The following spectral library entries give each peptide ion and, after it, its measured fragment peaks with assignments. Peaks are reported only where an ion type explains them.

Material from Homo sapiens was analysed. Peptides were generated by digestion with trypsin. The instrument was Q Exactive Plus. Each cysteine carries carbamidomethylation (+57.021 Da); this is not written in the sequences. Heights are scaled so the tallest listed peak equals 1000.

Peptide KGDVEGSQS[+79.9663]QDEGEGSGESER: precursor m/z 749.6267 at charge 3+
169.061:21 int(EG-H2O)
175.119:103 y1
187.070:79 int(EG)
217.082:23 int(ES)
227.065:19 int(DE-H2O)
245.076:60 int(DE)
301.150:35 b3
302.096:20 int(DEG)
304.161:15 y2
372.224:33 a4
374.165:23 y3-NH3
391.191:176 y3
400.218:85 b4
435.699:93 b9-H3PO4^2+
529.259:104 b5
557.243:196 b11-H3PO4^2+
577.255:335 y5
586.284:75 b6
664.287:242 y6
673.313:111 b7
721.309:1000 y7
801.368:110 b8
850.349:163 y8
907.371:651 y9
1036.416:169 y10
Certainty: near certain, 98%

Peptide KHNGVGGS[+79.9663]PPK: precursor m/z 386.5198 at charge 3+
129.102:460 y1-H2O
130.086:200 y1-NH3
147.113:222 y1
205.623:173 y4-H3PO4^2+
219.117:37 b4^2+
226.154:46 y2-H2O
234.135:47 y5-H3PO4^2+
244.165:297 y2
249.134:116 b2-NH3
266.162:46 b2
341.218:1000 y3
363.177:61 b3-NH3
410.240:72 y4-H3PO4
420.198:138 b4-NH3
437.225:48 b4
467.263:53 y5-H3PO4
524.283:529 y6-H3PO4
622.258:130 y6
Certainty: near certain, 99%

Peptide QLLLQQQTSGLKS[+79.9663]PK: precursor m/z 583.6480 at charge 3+
147.113:174 y1
157.097:94 y3-H3PO4^2+
214.154:552 a2
224.138:421 b2-H2O
226.153:291 y2-H2O
242.149:477 b2
244.165:1000 y2
257.123:231 int(QQ)
313.186:778 y3-H3PO4
337.221:556 b3-H2O
338.204:214 b3-NH3
355.232:285 b3
370.211:57 int(LQQ)
400.237:69 y8-H3PO4^2+
411.164:205 y3
441.280:171 y4-H3PO4
450.307:441 b4-H2O
504.741:68 y9-NH3^2+
568.773:267 y10-NH3^2+
578.364:454 b5-H2O
592.323:109 y11-H3PO4^2+
611.381:81 y6-H3PO4
632.308:293 y11-H2O^2+
632.800:560 y11-NH3^2+
706.417:290 b6-H2O
709.363:266 y6
796.395:386 y7
799.466:284 y8-H3PO4
897.442:243 y8
Certainty: near certain, 99%

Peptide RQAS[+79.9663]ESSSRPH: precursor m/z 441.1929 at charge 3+
156.076:576 y1
253.129:242 y2
285.167:333 b2
292.150:256 y5^2+
335.663:155 y6^2+
356.203:232 b3
408.533:666 parent-H3PO4^3+
425.230:318 b4-H3PO4
496.260:704 y4
554.267:909 b5-H3PO4
583.292:1000 y5
670.323:463 y6
Certainty: near certain, 99%